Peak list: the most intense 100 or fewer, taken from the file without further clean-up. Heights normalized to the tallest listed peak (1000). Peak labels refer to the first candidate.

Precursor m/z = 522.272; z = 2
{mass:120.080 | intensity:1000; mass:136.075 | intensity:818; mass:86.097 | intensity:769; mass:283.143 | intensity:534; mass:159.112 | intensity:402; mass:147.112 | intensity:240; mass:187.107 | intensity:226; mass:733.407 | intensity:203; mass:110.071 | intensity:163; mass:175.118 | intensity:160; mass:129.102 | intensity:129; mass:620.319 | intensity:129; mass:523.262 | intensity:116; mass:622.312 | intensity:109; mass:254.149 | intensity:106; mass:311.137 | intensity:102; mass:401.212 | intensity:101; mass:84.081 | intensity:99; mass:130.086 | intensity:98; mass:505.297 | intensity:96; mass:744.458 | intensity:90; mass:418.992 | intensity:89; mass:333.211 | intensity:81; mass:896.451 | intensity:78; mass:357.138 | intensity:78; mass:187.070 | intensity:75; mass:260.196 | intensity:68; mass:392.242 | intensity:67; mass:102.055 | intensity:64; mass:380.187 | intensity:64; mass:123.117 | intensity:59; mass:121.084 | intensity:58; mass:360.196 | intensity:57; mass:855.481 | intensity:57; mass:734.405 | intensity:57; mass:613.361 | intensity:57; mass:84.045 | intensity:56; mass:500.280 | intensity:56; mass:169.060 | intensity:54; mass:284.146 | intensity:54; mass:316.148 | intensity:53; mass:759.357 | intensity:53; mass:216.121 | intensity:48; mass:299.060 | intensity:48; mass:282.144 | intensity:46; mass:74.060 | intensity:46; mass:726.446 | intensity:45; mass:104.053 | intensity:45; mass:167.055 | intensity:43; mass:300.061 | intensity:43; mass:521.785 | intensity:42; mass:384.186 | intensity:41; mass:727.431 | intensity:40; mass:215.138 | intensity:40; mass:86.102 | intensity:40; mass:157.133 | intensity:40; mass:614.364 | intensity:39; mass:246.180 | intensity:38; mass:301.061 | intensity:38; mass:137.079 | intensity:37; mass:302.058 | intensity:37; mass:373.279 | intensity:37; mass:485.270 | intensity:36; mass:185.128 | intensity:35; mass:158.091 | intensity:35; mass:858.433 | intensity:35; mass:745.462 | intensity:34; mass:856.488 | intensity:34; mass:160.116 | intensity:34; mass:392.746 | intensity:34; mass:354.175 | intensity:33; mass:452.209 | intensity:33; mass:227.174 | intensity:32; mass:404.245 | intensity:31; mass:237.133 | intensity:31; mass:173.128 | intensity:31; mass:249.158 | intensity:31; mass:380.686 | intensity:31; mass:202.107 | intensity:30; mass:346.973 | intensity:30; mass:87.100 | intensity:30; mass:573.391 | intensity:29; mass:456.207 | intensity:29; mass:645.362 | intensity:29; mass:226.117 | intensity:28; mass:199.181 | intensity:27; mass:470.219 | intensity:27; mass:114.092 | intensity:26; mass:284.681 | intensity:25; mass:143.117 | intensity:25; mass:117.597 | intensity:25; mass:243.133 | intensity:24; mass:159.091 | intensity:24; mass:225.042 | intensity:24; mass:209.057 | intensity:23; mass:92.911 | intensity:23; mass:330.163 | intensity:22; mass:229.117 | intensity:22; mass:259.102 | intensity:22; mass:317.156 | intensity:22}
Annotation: 74.060: imm T; 84.081: imm K-NH3; 86.097: imm L/I; 87.100: imm L/I iso1; 120.080: imm F; 121.084: imm F iso1; 129.102: y1-H2O; 130.086: y1-NH3; 136.075: imm Y; 137.079: imm Y iso1; 147.112: y1; 159.112: SV-CO internal; 160.116: SV-CO internal iso1; 187.107: SV internal; 229.117: LD internal; 246.180: y2; 283.143: a2; 284.146: a2 iso1; 311.137: b2; 330.163: LDT internal; 333.211: y3; 404.245: y4; 505.297: y5; 620.319: y6; 733.407: y7; 734.405: y7 iso1
Putative peptide: FYLDTASVK - confident
Mods: none | Elemental formula: C49H74N10O15 | Theoretical neutral mass: 1042.5335 Da | Share of listed intensity explained: 60% | Bonds covered: 7 of 8 | Protein's organism: Nitrospira moscoviensis | Measured neutral mass: 1042.529 Da

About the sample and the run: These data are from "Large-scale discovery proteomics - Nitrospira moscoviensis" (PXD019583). The sample material stems from Nitrospira moscoviensis. Proteins were subjected to digestion with trypsin. What were the spectra measured on? Q Exactive.